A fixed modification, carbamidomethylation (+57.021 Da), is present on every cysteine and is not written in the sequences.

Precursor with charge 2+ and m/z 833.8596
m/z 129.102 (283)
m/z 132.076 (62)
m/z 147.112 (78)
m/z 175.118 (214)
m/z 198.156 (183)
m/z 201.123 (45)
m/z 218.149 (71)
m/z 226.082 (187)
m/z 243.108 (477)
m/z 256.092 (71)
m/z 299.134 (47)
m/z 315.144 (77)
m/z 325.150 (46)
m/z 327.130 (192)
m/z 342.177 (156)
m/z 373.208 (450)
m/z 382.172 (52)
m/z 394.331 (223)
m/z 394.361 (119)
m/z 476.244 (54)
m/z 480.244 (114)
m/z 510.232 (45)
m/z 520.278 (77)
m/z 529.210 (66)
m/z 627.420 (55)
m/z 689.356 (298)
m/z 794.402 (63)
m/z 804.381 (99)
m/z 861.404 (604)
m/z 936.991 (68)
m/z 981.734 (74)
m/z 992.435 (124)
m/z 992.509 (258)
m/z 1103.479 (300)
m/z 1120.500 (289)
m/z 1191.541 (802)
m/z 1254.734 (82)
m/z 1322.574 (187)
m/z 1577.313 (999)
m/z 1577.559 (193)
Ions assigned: 175.118: y1 +R, 476.244: y4 +SVD, 689.356: y6 +NV, 804.381: y7 +D, 861.404: y8 +G, 992.435: y9 +M, 1120.500: y10 +Q, 1191.541: y11 +A, 1322.574: y12 +M, 1103.479: y10-NH3, 256.092: b3-H2O, 327.130: b4-H2O, 529.210: b6-H2O
Putative peptide: EGSAMAQMGDNVSVDR (confident, 99%)
PTMs: none; Cleavages seen: 9 of 15; Observed mass: 1665.705 Da; Stretches of unproven order: E1-A4, N11-V12, S13-D15

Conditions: Species: Schistosoma mansoni. Sample conditions: material: esophageal fragment of adult worm; time: adult, 45 days after mouse infection. Digested with trypsin. Instrument | Q Exactive HF.